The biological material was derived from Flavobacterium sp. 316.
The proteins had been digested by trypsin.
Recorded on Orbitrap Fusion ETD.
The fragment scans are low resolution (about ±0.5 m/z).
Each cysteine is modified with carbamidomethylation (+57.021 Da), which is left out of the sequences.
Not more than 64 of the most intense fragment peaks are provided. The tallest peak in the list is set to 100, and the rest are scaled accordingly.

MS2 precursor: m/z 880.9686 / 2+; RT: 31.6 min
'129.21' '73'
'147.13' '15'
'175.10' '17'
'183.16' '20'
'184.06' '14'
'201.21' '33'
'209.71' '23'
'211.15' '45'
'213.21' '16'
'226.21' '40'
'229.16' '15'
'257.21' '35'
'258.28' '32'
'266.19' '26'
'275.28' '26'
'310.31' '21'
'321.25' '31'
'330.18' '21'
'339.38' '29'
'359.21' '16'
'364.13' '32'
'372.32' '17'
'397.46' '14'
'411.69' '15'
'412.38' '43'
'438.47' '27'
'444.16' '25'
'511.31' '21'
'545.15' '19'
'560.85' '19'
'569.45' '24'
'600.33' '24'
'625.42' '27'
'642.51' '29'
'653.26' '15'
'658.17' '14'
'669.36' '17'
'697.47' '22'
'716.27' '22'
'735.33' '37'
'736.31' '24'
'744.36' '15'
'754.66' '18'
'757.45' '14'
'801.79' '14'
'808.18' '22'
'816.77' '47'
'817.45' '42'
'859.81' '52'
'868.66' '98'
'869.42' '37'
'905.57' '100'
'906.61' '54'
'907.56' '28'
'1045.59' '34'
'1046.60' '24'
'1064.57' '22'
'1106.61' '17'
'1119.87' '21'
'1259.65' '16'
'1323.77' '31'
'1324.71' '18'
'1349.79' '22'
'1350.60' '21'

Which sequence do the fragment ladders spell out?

Precursor m/z 880.9686 at 2+ works out to 1759.923 Da neutral mass.

y ladder from the C-terminus, baseline water + proton = 19.018:
y1 147.13: +128.11 = K/Q
y2 275.28: +128.15 = K/Q
y3 412.38: +137.10 = H
y4 511.31: +98.93 = V
y5 642.51: +131.20 = M
y6 757.45: +114.94 = D
y(n) 1064.57: +307.12 = a gap, perhaps C(+57.02) + F, or C(+57.02) + M(+15.99)
y(n) 1323.77: +259.20 = a gap, perhaps C(+57.02) + V, or K/Q + M
MH+ - last y ion: 437.16 = an open gap

The b ladder begins at 1.007 (a proton) and is read from the N-terminus:
b2 226.21: +225.20 = a gap, perhaps K/Q + P
b3 339.38: +113.17 = L/I
b4 438.47: +99.09 = V
b5 569.45: +130.98 = M
b6 697.47: +128.02 = K/Q
b7 754.66: +57.19 = G
b(n) 1119.87: +365.21 = an open gap
b(n) 1349.79: +229.92 = a gap, perhaps D + D, or E + T, or M + V
Last b ion to whole peptide (MH+, less water): 393.13 = an open gap

From b 754.66, y 757.45 and the neutral mass: 249.83 = a gap, perhaps H + L/I, or S + Y

Reading, N- to C-terminus: [225.20 Da]LVM(K/Q)G[249.83 Da]DMVH(K/Q)(K/Q) (unresolved stretches are given as masses). I and L are not distinguished.

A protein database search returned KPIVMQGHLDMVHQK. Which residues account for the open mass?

Gap 225.20 -> KP (225.148)
Gap 249.83 -> HL (250.143)
The peptide's calculated mass is 1759.923 Da.

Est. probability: 0.99
Fragment ions: y1+ = 147.13 | y2+ = 275.28 | y3+ = 412.38 | y4+ = 511.31 | y5+ = 642.51 | y6+ = 757.45 | y9+ = 1064.57 | y11+ = 1323.77 | b2+ = 226.21 | b3+ = 339.38 | b4+ = 438.47 | b5+ = 569.45 | b6+ = 697.47 | b7+ = 754.66 | b10+ = 1119.87 | b12+ = 1349.79 | y1-H2O+ = 129.21 | y2-H2O+ = 257.21 | y5-NH3+ = 625.42 | b14++ or y14-H2O++ = 808.18 | y11+ isotope = 1324.71 | b12+ isotope = 1350.60